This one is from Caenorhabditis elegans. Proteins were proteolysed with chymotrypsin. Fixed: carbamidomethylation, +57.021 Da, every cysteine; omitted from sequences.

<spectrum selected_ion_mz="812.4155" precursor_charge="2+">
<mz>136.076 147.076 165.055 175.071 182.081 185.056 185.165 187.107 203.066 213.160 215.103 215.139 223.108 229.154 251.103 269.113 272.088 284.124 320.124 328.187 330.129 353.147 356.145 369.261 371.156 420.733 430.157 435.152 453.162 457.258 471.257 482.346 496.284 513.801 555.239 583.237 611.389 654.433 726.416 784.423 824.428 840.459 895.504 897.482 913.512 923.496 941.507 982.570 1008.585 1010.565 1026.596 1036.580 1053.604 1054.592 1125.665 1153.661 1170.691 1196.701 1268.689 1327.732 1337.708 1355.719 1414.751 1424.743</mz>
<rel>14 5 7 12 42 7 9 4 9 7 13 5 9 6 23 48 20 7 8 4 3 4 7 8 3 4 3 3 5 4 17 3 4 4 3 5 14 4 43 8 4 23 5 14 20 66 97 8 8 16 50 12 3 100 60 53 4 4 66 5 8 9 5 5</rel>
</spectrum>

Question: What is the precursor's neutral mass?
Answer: Applying (m/z − 1.00728) × 2 yields 1622.816 Da.

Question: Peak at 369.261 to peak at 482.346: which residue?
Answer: The residue matching the gap of 113.085 is leucine or isoleucine (L/I), residue mass 113.084.

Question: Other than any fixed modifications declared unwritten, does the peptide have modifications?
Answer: No, none.

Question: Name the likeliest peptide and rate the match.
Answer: VLRLEDNTLVDSSY
Probability correct: 99%

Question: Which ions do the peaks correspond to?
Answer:
1054.592 → b9+
941.507 → b8+
1268.689 → b11+
923.496 → b8-H2O+
1125.665 → a10+
1153.661 → b10+
1026.596 → a9+
269.113 → y2+
726.416 → b6+
182.081 → y1+
840.459 → b7+
251.103 → y2-H2O+
913.512 → a8+
471.257 → b8++
136.076 → Imm-Y
611.389 → b5+
215.103 → internal-VD
175.071 → internal-SS
1036.580 → b9-H2O+
1355.719 → b12+
203.066 → internal-DS
185.165 → a2+
369.261 → b3+
1337.708 → b12-H2O+
213.160 → b2+
185.056 → internal-DS-H2O
356.145 → y3+
1424.743 → b13-H2O+
215.139 → internal-TL
147.076 → internal-SS-CO
453.162 → y4-H2O+
1327.732 → a12+
420.733 → b7++
328.187 → internal-LVD
187.107 → internal-VD-CO
482.346 → b4+

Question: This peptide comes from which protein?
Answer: peptidylprolyl isomerase (fkb-4, Q23338), residues 174 to 187.

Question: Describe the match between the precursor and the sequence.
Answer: The calculated m/z is 812.4149, so the error is +0.8 ppm.

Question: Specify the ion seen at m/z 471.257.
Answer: m/z 471.257: b8++, the first 8 residues (VLRLEDNT), charge 2+.